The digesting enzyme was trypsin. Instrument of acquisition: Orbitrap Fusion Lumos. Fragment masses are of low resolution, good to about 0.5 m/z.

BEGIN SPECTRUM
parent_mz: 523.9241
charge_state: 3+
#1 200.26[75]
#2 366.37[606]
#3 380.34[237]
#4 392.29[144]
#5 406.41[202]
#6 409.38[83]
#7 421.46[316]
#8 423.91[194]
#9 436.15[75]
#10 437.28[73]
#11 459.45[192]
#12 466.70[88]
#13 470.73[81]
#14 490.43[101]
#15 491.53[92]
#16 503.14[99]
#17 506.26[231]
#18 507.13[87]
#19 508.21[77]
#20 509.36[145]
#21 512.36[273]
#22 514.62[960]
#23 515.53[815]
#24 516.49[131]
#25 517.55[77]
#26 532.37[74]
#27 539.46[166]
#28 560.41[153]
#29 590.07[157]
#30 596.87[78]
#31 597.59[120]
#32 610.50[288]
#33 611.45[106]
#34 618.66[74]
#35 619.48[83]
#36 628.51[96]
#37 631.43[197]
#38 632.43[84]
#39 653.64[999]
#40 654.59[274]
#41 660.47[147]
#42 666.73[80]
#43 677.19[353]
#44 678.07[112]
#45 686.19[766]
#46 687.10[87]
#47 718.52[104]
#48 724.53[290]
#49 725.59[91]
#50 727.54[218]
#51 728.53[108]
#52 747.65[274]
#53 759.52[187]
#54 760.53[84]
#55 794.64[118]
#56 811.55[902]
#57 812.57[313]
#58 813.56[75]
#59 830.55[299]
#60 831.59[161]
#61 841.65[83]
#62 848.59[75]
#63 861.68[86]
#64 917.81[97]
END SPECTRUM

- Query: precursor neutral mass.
  Result 1568.750 Da; calc: (m/z − 1.00728) × 3.

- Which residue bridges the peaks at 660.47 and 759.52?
  Spacing 99.05 -> valine (V), residue mass 99.07.

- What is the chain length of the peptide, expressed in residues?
  15 residues.

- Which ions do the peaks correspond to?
  392.29	y_4
539.46	y_5
653.64	y_6
724.53	y_7
811.55	y_8
406.41	y_8^2+
686.19	y_13^2+
200.26	b_2
660.47	b_6
759.52	b_7
380.34	b_7^2+
423.91	b_8^2+
459.45	b_9^2+
590.07	b_11^2+
618.66	b_12^2+
366.37	b_4-18
654.59	y_6 iso1
725.59	y_7 iso1
760.53	b_7 iso1
812.57	y_8 iso1

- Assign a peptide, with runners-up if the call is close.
  AKPSM(+15.99)EVSANFGTSK 99%

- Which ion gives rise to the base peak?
  m/z: 653.64 | Ion: y_6 | Description: the last 6 residues (NFGTSK), charge 1+